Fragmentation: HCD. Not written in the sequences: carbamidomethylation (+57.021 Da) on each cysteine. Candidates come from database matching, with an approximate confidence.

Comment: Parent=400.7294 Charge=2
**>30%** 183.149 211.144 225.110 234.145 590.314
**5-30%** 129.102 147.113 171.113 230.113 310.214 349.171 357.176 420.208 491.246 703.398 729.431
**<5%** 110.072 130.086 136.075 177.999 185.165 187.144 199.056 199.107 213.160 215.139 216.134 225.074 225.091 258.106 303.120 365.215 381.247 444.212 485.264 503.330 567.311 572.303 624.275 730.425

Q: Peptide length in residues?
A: The peptide is 8 residues long.

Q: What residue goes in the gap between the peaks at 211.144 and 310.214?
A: Delta = 99.070; match: valine (V) (residue mass 99.068).

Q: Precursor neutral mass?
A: Computed: 799.444 Da. Method: (m/z − 1.00728) × 2.

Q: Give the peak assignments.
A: 183.15 = a(2), 590.31 = y(6), 234.15 = y(2), 211.14 = b(2), 491.25 = y(5), 703.40 = y(7), 129.10 = y(1)-H2O, 310.21 = b(3), 349.17 = y(3), 357.18 = internal VAAD, 147.11 = y(1), 420.21 = y(4), 171.11 = internal VA, 130.09 = y(1)-NH3, 216.13 = y(2)-H2O, 381.25 = b(4), 567.31 = b(6), 185.17 = internal IV-CO, 572.30 = y(6)-H2O, 213.16 = internal IV

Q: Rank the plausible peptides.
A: PIVAADSK
Assignment confidence: 0.99

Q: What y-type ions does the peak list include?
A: y1, y2, y3, y4, y5, y6 and y7.